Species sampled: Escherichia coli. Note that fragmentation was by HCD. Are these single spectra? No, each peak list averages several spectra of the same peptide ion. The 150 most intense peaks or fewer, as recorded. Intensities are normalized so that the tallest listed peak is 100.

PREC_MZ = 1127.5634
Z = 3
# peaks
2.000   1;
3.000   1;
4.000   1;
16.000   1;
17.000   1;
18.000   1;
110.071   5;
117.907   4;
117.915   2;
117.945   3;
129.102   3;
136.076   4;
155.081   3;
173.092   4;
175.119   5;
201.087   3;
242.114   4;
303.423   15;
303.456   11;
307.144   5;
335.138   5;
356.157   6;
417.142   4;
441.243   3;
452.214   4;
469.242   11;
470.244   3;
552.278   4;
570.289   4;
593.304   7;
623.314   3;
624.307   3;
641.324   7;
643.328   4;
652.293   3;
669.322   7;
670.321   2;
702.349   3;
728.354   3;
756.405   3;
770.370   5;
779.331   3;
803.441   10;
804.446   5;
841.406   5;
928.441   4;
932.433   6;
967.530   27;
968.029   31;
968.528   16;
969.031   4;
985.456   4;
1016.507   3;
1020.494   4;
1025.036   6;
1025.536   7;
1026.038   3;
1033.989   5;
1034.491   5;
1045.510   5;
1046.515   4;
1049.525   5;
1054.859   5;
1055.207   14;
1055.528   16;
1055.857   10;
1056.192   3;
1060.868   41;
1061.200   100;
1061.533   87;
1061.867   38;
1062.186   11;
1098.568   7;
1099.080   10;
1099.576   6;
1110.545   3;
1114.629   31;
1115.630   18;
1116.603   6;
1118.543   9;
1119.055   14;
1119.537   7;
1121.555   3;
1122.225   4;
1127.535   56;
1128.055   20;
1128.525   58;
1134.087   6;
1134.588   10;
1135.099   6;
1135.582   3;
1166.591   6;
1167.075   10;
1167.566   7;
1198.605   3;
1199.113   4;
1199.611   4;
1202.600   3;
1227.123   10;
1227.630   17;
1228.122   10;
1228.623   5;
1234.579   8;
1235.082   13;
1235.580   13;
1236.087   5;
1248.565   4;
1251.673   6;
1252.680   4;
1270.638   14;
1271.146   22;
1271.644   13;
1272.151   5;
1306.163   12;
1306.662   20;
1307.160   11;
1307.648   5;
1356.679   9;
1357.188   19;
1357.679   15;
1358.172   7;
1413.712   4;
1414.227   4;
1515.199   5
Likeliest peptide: AEPGSNLTASGEAFDPTQLTAAHPTLPIPSYAR
Conf.: 90%
Alternative assignments: none found
Elemental formula: C149H230N40O50
Calculated monoisotopic mass: 3379.6684 Da
Explained intensity: 64%
Backbone bonds with an ion: 15 of 32
Source protein: Endolytic peptidoglycan transglycosylase RlpA (rlpA, P10100)
Residues: 88-120
Organism: Escherichia coli
Order taken from the database: A1-E2, P3-L7, P16-A22, P24-L26, P27-I28, P29-A32
Matched peaks: y1+ = 175.119, y5+ = 593.304, y7+ = 803.441, y10+ = 1114.629, y11+ = 1251.673, y18++ = 967.530, y19++ = 1025.036, y20++ = 1098.568, y21++ = 1134.087, y22++ = 1198.605, y23++ = 1227.123, y24++ = 1270.638, y25++ = 1306.163, y26++ = 1356.679, y31+++ = 1060.868, b2+ = 201.087, b7+ = 669.322, b8+ = 770.370, b9+ = 841.406, b10+ = 928.441, b11+ = 985.456, b7-NH3+ = 652.293, a2+ = 173.092, a7+ = 641.324, precursor-H2O+++ = 1121.555, int(PGS) = 242.114, int(PGSN) = 356.157, int(PGSNL) = 469.242, int(PGSNLT) = 570.289, immonium H = 110.071, immonium Y = 136.076, int(PGSNL) 13C = 470.244, b7+ 13C = 670.321, y7+ 13C = 804.446, y18++ 13C = 968.029, y18++ 13C2 = 968.528, y18++ 13C3 = 969.031, y19++ 13C = 1025.536, y19++ 13C2 = 1026.038, y31+++ 13C = 1061.200, y31+++ 13C2 = 1061.533, y31+++ 13C3 = 1061.867, y20++ 13C = 1099.080, y20++ 13C2 = 1099.576, y10+ 13C = 1115.630, y21++ 13C = 1134.588, y21++ 13C2 = 1135.099, y21++ 13C3 = 1135.582, y22++ 13C = 1199.113, y22++ 13C2 = 1199.611, y23++ 13C = 1227.630, y23++ 13C2 = 1228.122, y23++ 13C3 = 1228.623, y11+ 13C = 1252.680, y24++ 13C = 1271.146, y24++ 13C2 = 1271.644, y24++ 13C3 = 1272.151, y25++ 13C = 1306.662, y25++ 13C2 = 1307.160, y25++ 13C3 = 1307.648, y26++ 13C = 1357.188, y26++ 13C2 = 1357.679, y26++ 13C3 = 1358.172